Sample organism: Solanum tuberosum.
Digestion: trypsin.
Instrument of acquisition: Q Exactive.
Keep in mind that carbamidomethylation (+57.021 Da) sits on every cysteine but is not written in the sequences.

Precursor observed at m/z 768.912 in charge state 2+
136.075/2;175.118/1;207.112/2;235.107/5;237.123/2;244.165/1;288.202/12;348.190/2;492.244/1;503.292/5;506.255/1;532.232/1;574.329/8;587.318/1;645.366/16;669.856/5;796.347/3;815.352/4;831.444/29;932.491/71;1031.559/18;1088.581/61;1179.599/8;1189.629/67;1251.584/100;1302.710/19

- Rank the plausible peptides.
  1. YALTGVTWAAGALSR	confident

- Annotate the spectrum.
  136.075 imm. Y
175.118 y(1)
207.112 a(2)
235.107 b(2)
348.190 b(3)
503.292 y(5)
506.255 b(5)
574.329 y(6)
587.318 b(6)-H2O
645.366 y(7)
831.444 y(8)
932.491 y(9)
1031.559 y(10)
1088.581 y(11)
1189.629 y(12)
1302.710 y(13)